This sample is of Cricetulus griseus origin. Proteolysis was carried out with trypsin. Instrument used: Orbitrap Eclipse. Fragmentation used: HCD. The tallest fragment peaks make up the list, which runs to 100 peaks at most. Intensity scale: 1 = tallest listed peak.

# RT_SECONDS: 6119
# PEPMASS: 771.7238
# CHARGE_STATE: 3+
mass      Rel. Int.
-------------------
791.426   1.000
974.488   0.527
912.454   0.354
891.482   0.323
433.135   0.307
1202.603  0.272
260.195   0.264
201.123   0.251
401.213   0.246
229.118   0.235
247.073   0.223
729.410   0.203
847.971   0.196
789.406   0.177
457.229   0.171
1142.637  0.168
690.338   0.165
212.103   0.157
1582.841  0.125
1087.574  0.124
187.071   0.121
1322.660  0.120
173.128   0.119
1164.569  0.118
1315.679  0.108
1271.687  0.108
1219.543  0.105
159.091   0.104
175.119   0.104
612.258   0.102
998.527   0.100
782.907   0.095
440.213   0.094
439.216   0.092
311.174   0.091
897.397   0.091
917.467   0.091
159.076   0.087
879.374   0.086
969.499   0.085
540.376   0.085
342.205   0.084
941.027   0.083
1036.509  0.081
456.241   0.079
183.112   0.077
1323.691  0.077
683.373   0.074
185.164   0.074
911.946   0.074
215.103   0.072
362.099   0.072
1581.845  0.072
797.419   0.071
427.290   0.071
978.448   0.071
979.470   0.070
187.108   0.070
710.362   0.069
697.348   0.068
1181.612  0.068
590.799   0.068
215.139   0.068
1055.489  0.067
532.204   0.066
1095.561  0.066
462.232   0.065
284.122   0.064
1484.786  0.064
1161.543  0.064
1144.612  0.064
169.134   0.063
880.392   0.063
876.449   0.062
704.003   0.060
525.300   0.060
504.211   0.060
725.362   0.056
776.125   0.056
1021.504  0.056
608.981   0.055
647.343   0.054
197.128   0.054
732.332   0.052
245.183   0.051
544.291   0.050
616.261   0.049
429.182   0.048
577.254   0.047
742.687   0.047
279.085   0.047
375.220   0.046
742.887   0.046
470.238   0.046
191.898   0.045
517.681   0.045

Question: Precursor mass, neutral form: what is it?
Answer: 2312.150 Da, the result of (m/z minus 1.00728) times 3.

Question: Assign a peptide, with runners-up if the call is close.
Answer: ADMDVSLPNVEGDLKGPSLDIK
Estimated confidence: near certain

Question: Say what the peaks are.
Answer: 260.195 y2; 375.220 y3; 729.410 y7; 1142.637 y11; 1271.687 y12; 1484.786 y14; 742.887 y14++; 1581.845 y15; 791.426 y15++; 847.971 y16++; 891.482 y17++; 941.027 y18++; 998.527 y19++; 187.071 b2; 433.135 b4; 532.204 b5; 732.332 b7; 782.907 y15-NH3++; 159.076 a2; 504.211 a5; 362.099 int(DMD); 440.213 int(PNVE); 612.258 int(PNVEGD); 1582.841 y15 isotope
Probably mixed in: EVLDLGQVLDTGER [z=2] - 175.119 y1; 229.118 b2; 457.229 b4; 462.232 y4; 577.254 y5; 690.338 y6; 789.406 y7; 917.467 y8; 974.488 y9; 1087.574 y10; 1202.603 y11; 1315.679 y12